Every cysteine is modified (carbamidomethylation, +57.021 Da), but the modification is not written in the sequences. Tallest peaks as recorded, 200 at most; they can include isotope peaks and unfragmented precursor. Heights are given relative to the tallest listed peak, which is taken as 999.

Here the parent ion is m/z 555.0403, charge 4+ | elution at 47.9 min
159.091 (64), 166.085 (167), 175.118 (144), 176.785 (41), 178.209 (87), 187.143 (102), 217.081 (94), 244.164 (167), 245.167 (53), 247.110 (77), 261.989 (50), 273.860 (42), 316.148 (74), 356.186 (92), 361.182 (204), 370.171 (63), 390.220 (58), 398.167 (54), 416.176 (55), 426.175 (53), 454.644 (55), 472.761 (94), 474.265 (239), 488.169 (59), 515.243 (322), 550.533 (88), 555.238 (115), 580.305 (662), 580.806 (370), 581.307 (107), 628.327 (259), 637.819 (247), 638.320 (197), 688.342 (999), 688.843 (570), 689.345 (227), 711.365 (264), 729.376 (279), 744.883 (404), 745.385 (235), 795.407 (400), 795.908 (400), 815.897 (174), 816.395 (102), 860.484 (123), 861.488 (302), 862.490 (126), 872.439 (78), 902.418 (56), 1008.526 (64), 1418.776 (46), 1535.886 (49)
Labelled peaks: [(688.342, "y(12)^2"), (580.305, "y(10)^2"), (688.843, "y(12)^2 isotope"), (744.883, "y(13)^2"), (795.407, "y(14)^2"), (795.908, "y(14)^2 isotope"), (580.806, "y(10)^2 isotope"), (515.243, "b(5)"), (729.376, "b(7)"), (711.365, "b(7)-H2O"), (628.327, "b(6)"), (637.819, "y(11)^2"), (474.265, "y(4)"), (745.385, "y(13)^2 isotope"), (689.345, "y(12)^2 2nd isotope"), (361.182, "y(3)"), (638.320, "y(11)^2 isotope"), (815.897, "b(15)^2"), (175.118, "y(1)"), (581.307, "y(10)^2 2nd isotope"), (816.395, "b(15)^2 isotope"), (217.081, "internal TD"), (356.186, "b(7)-H2O^2"), (550.533, "prec-H2O^4"), (872.439, "b(16)^2"), (416.176, "b(4)"), (398.167, "b(4)-H2O")]
Top candidate: KGDDVLTITDERASELLADR (confidence 0.99)
Modified residues: none
Chemical formula: C92H157N27O36
Calculated mass: 2216.1285 Da
Intensity explained: 77%
Bond coverage: 11 of 19
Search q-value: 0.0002

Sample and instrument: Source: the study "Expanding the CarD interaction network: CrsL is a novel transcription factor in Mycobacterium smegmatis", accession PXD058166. The biological material was derived from Mycolicibacterium smegmatis. Recorded for this sample: material: cells; genotype: CarD-FLAG; treatment: anhydrotetracycline induction; dose: 1 ng/mL anhydrotetracycline; time: exponential phase (6 h); medium: Middlebrook 7H9 with 0.2% glycerol and 0.05% Tween 80; extract: anti-FLAG immunoprecipitation eluate. Digestion enzyme: trypsin. MS instrument: Orbitrap Fusion Lumos | fragmentation: HCD.